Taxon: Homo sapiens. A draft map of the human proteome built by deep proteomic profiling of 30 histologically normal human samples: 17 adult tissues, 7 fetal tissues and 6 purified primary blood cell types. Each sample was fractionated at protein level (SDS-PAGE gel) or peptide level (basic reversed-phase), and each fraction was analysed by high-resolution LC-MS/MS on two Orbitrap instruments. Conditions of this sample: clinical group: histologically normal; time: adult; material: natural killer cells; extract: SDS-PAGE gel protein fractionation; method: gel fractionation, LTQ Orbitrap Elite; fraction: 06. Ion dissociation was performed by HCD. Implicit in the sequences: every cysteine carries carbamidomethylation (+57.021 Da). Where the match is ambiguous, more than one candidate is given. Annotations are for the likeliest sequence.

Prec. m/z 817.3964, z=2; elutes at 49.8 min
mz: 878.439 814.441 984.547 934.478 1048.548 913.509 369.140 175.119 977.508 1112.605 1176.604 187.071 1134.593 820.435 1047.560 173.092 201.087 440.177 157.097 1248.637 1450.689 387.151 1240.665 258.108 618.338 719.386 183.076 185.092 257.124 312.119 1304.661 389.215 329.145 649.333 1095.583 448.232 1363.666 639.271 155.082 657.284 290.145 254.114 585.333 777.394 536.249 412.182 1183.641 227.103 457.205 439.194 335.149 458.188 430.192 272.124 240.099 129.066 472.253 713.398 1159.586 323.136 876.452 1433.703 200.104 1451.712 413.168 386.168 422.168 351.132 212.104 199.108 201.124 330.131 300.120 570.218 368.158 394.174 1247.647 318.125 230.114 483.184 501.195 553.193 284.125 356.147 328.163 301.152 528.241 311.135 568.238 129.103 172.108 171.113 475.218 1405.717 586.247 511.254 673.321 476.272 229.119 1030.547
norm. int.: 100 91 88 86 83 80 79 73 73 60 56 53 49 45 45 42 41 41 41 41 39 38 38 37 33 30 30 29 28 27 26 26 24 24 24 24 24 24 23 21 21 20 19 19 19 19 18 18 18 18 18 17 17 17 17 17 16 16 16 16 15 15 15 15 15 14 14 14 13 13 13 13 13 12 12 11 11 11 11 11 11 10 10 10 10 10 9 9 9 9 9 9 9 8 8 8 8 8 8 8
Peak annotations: {"y1 +R": 175.119, "y2 +D": 290.145, "y3 +V": 389.215, "y4 +M(ox)": 536.249, "y5 +L": 649.333, "y6 +Q": 777.394, "y7 +T": 878.439, "y8 +V": 977.508, "y9 +A": 1048.548, "y10 +Q": 1176.604, "y11 +A": 1247.647, "y12 +G": 1304.661, "y13 +E": 1433.703, "b2 +EA": 201.087, "b3 +E": 330.131, "b4 +G": 387.151, "b5 +A": 458.188, "b6 +Q": 586.247, "b7 +A": 657.284, "y4-CH4SO": 472.253, "y5-CH4SO": 585.333, "y6-CH4SO": 713.398, "y7-CH4SO": 814.441, "y8-CH4SO": 913.509, "y9-CH4SO": 984.547, "y10-CH4SO": 1112.605, "y10-NH3": 1159.586, "y11-CH4SO": 1183.641, "y12-CH4SO": 1240.665, "b2-H2O": 183.076, "b3-H2O": 312.119, "b4-H2O": 369.140, "b5-H2O": 440.177, "b6-H2O": 568.238, "b7-H2O": 639.271, "a2": 173.092, "a5": 430.192, "int. AEG-H2O": 240.099, "int. GAQ": 257.124, "int. AEG": 258.108, "int. GAQA": 328.163, "int. AEGA": 329.145, "int. EGAQ": 386.168, "int. LM(ox)VD": 475.218}
Suggested sequence: EAEGAQAVTQLM(ox)VDR [secure, 99%]
Elemental formula: C66H112N20O26S
Matched intensity: 58%
Backbone bonds with an ion: 13 of 14
Protein: AP-3 complex subunit delta-1 (AP3D1, O14617)
Protein positions: 542-556
Organism: Homo sapiens
Observed mass: 1632.778 Da